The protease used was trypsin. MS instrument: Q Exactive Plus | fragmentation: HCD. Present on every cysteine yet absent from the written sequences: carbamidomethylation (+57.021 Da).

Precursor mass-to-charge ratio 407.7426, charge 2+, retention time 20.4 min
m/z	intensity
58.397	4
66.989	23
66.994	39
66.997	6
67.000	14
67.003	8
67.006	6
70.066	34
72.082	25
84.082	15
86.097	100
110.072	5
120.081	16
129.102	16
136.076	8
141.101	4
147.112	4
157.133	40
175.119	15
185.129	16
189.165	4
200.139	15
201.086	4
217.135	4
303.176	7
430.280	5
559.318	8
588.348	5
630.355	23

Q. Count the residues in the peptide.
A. Its length is 8 residues.

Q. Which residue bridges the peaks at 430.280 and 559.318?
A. The step is 129.038; glutamate (E) has residue mass 129.043 and matches it.

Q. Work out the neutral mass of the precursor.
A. With 1.00728 as the proton mass, (m/z − 1.00728) × 2 = 813.471 Da.

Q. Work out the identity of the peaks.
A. 175.119 y(1)+; 430.280 y(4)+; 559.318 y(5)+; 630.355 y(6)+; 185.129 b(2)+; 157.133 a(2)+; 201.086 int AE; 86.097 immonium L/I

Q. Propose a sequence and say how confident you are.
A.
1) ALAEAIAR [0.95]

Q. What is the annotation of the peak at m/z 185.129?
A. m/z 185.129, ion b(2)+, the first 2 residues (AL), charge 1+.

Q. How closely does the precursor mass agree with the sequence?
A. The m/z calculates to 407.7427, so the error is -0.3 ppm.

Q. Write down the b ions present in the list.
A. b2.